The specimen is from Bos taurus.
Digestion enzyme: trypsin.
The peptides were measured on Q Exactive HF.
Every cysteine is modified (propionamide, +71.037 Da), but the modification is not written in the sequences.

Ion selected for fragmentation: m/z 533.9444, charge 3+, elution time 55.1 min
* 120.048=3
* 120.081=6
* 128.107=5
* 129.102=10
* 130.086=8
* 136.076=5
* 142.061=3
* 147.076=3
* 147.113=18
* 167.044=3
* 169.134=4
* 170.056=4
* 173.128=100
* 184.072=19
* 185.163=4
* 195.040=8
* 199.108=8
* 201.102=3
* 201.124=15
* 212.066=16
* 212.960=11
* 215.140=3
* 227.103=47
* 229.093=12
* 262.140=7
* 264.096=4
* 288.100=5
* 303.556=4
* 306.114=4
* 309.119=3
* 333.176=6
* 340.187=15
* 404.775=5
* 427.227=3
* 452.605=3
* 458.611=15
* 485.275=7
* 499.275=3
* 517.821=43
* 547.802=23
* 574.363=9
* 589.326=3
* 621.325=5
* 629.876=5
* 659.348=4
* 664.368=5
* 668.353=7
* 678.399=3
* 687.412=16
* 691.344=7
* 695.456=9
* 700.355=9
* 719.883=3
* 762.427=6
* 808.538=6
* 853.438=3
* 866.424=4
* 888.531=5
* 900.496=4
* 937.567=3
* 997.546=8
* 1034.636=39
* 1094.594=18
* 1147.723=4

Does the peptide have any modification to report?
Yes, it carries oxidation on M5.

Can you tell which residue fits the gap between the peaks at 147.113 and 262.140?
The gap comes to 115.027. The residue that fits is aspartate (D), residue mass 115.027.

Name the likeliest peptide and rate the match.
SLGTM[Oxidation]PPHVFAIADK, confident

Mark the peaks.
173.128 -> a2, 547.802 -> y10++, 1094.594 -> y10, 147.113 -> y1, 201.124 -> b2, 129.102 -> y1-H2O, 700.355 -> y13++, 130.086 -> y1-NH3, 997.546 -> y9, 668.353 -> y13-CH4SO++, 262.140 -> y2, 691.344 -> y13-H2O++, 120.081 -> immonium F, 333.176 -> y3, 621.325 -> y11++, 664.368 -> y6, 288.100 -> internal-GTM[Oxidation]-H2O, 306.114 -> internal-GTM[Oxidation], 900.496 -> y8, 499.275 -> y9++, 589.326 -> y11-CH4SO++
Looks chimeric with: NNPEIPELPRPVVK, charge 3, m/z 534.64; its peaks: 229.093 -> b2, 695.456 -> y6, 808.538 -> y7, 1034.636 -> y9, 1147.723 -> y10